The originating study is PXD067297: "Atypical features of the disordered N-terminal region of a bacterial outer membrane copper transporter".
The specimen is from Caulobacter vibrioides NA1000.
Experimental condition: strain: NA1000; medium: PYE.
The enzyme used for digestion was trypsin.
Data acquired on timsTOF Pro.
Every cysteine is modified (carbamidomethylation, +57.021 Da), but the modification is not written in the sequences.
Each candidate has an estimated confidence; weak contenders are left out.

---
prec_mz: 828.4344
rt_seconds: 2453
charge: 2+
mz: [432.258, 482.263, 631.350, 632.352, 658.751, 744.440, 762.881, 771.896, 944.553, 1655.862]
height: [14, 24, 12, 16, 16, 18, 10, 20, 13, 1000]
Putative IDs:
* LPDGVDDTVLAQSIGR, probability 90%
Mods: none; Formula: C70H118N20O26; Calculated mass: 1654.8526 Da; Error: +1.0 ppm; Share of listed intensity explained: 97%; Taxon: Caulobacter vibrioides; Observed mass: 1654.854 Da
Identified fragments:
mz,ion
1655.862,parent
482.263,b5
771.896,y15²⁺
744.440,y7
432.258,y4
944.553,y9
631.350,y6
762.881,y15-H2O²⁺